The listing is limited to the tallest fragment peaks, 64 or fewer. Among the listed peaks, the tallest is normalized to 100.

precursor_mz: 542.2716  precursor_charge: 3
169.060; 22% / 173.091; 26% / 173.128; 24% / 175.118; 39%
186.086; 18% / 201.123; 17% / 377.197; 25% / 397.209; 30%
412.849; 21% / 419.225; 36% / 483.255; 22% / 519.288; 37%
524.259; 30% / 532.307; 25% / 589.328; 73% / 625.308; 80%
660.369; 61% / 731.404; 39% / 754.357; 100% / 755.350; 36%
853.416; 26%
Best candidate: TASGIAEAAVETFMAR
Match probability: 90%
Modified residues: none
Molecular formula: C69H113N19O24S
Precursor mass error: +0.2 ppm
Intensity explained: 44%
Cleavages seen: 7 of 15
Observed mass: 1623.793 Da
Order not fixed by the main ion series: T1-A2, S3-A9, M14-A15
Peak identities: 173.091: b2; 175.118: y1; 377.197: y3; 483.255: b6-18; 524.259: y4; 625.308: y5; 754.357: y6; 853.416: y7
Likely also present: ANSPLGEILAAGLANSK (3+), giving 186.086: b2; 419.225: y4; 532.307: y5; 589.328: y6; 660.369: y7; 731.404: y8

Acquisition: The sample was taken from Pseudomonas aeruginosa PAO1. Sample details: material: cells; medium: M9 minimal medium; time: 16 h (mid-log phase). Cleavage enzyme: trypsin. The instrument in this experiment was Q Exactive.